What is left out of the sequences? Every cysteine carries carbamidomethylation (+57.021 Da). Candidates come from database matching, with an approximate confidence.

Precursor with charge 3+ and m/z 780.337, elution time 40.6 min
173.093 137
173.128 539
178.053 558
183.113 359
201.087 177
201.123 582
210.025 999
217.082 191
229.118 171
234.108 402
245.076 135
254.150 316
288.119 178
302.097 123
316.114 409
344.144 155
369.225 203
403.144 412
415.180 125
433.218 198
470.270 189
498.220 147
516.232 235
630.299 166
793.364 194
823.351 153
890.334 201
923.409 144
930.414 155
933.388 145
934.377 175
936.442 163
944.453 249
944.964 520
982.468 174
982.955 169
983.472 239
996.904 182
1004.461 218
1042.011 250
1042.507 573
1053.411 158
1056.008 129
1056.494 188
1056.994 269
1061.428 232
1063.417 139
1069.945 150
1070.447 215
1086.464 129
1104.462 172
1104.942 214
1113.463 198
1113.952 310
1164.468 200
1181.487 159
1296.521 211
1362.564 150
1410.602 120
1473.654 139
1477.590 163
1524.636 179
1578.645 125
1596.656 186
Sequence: ISAEDLDADLDKYHSGDMETN (confident)
Bonds covered: 11 of 20 | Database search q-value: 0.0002 | Order taken from the database: A3-D5, L6-A8, H14-D17, M18-E19, T20-N21
Annotation: b2 201.12, a2 173.13, SAED internal 403.14, AED internal 316.11, y2 234.11, b2-H2O 183.11, b3-H2O 254.15, b5 516.23, y19-NH3++ 1061.43, y19++ isotope 1070.45, y20-NH3++ 1104.94, y11 1296.52, y8 890.33, y10-NH3 1164.47, y20++ 1113.46, y2-NH3 217.08, y13 1524.64, SAE internal 288.12, y20-H2O++ 1104.46, y10 1181.49, y9 1053.41, DLD internal 344.14, b9 930.41, y19++ 1069.95, b5-H2O 498.22, b17++ 923.41, DLDA internal 415.18, y14-NH3 1578.65, DAD internal 302.10

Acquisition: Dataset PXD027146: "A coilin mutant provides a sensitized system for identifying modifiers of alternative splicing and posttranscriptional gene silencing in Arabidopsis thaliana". The sample was obtained from Arabidopsis thaliana. Sample details: strain: Col-0; material: seedlings; time: 2 weeks old. Protein cleavage by trypsin. Spectra were acquired by HCD fragmentation; the instrument was Q Exactive.